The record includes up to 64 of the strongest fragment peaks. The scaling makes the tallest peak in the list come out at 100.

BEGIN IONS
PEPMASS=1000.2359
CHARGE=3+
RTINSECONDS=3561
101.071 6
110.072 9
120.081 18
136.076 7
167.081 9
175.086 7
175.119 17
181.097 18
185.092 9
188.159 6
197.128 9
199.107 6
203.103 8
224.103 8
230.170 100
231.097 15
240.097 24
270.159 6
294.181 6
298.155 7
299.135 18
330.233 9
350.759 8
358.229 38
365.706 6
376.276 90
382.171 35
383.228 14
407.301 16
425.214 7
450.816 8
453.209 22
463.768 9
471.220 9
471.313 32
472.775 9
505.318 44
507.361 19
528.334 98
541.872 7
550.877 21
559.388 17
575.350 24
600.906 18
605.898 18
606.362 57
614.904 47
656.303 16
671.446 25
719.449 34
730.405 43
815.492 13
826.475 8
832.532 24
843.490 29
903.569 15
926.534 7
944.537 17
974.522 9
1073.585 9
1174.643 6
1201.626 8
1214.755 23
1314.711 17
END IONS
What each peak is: intact tag at 230.17 | b3 at 528.33 | y1 at 376.28 | y3 at 606.36 | y2 at 505.32 | b4 at 730.41 | b1 at 358.23 | y4 at 719.45 | b2 at 471.31 | b5 at 843.49 | y5 at 832.53 | y9 at 1214.76 | int PSGG at 299.14 | int PT-H2O at 181.10 | b6 at 944.54 | b9 at 1314.71 | int TE at 231.10 | y6 at 903.57 | int APTL at 383.23 | a5 at 815.49 | int PS at 185.09 | int PS-H2O at 167.08 | int PSGGTA at 471.22 | a1 at 330.23 | b7 at 1073.59 | int TE-CO at 203.10 | b6-H2O at 926.53 | imm Q at 101.07 | int PT at 199.11
Call: [+229.1629]-QIGW[+15.9949]LTEQLPSGGTAPTLALLTEK[+229.1629]
ID confidence: 0.90
Modifications: a TMT 6/10/11-plex tag on the N-terminus, oxidation on W4 and a TMT 6/10/11-plex tag on K24
Monoisotopic mass: 2997.6792 Da
Bonds covered: 15 of 23
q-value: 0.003
Organism: Mus musculus
Neutral mass: 2997.686 Da

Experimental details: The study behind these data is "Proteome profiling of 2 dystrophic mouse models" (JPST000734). This sample is of Mus musculus origin. Proteins were proteolysed with trypsin. Instrument: Q Exactive; fragmentation: HCD.